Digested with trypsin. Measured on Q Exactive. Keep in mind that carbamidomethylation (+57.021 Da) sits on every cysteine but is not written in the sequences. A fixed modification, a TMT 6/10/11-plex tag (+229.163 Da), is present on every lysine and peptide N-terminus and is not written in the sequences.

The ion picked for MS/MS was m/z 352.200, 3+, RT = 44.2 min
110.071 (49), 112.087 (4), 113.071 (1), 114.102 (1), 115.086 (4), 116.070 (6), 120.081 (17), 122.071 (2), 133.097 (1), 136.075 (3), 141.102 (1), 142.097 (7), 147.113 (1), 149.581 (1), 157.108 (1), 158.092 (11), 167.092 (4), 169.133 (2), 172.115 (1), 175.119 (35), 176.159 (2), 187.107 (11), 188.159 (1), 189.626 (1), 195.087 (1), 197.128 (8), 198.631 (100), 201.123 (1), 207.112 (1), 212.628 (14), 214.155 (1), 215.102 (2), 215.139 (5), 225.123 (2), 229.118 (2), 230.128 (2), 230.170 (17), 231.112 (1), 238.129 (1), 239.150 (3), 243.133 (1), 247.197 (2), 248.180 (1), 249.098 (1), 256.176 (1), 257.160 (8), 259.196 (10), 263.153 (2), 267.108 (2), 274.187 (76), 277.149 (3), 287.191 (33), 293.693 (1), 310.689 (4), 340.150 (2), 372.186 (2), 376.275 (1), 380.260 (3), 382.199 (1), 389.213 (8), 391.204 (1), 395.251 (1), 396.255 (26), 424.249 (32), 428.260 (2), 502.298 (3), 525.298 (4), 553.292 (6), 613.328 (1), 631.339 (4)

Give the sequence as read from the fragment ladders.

The precursor's neutral mass is 1053.578 Da, given m/z 352.200 and charge 3+.

y series | from C-terminus | start H2O + H+ (19.018):
y1 175.119: +156.101 = R
y2 274.187: +99.068 = V
y3 389.213: +115.026 = D
y4 502.298: +113.085 = L/I
y5 631.339: +129.041 = E
Taking the last y ion from MH+ leaves 423.25 = a gap, perhaps G + H, after taking off the terminal +229.16

b ladder, read from the N-terminal end, beginning with a proton (1.007):
b1 287.191: +286.184 = G with the terminal +229.16
b2 424.249: +137.058 = H
b3 553.292: +129.043 = E

Peptide match GHELDVR; calc. mass 1053.577 Da. The steps do not tell L from I, so the letters chosen there are not shown by the ladders.

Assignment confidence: 99%
What each peak is: 175.12 y1, 274.19 y2, 389.21 y3, 502.30 y4, 631.34 y5, 287.19 b1, 424.25 b2, 212.63 b2++, 553.29 b3, 277.15 b3++, 391.20 b5++, 157.11 y1-H2O, 158.09 y1-NH3, 256.18 y2-H2O, 257.16 y2-NH3, 372.19 y3-NH3, 613.33 y5-H2O, 382.20 b5-H2O++, 259.20 a1, 396.26 a2, 525.30 a3, 187.11 internal-DV-CO, 201.12 internal-LD-CO, 215.10 internal-DV, 215.14 internal-EL-CO, 225.12 internal-EL-H2O, 229.12 internal-LD, 243.13 internal-EL, 249.10 internal-HE-H2O, 267.11 internal-HE, 110.07 immonium H, 112.09 immonium R-NH3, 230.17 whole tag